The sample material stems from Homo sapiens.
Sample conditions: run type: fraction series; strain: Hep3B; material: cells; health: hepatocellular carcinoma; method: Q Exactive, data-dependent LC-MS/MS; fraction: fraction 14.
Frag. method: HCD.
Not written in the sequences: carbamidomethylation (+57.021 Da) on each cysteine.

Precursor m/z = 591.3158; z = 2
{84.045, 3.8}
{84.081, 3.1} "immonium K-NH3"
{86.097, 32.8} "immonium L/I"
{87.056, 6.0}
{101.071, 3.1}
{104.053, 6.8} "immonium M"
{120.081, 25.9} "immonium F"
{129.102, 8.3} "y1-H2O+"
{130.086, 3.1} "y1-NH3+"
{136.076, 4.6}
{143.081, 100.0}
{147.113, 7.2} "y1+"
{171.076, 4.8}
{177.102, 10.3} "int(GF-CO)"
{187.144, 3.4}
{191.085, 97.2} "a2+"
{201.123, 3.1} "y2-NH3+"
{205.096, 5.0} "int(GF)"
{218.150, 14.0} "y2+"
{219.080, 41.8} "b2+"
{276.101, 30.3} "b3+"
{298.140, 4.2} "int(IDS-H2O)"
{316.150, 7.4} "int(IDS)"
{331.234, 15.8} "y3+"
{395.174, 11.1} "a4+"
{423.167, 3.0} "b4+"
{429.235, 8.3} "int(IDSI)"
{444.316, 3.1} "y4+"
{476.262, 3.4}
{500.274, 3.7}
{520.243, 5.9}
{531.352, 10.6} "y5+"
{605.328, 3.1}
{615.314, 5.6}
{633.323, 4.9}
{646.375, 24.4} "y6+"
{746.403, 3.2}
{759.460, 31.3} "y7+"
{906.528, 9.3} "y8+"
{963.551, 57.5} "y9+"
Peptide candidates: {"SMGFIDSIIAK": "near certain, 99%"}
Modified residues: none
Monoisotopic mass: 1180.6162 Da
Error: +0.7 ppm
Share of listed intensity explained: 75%
Neutral mass: 1180.617 Da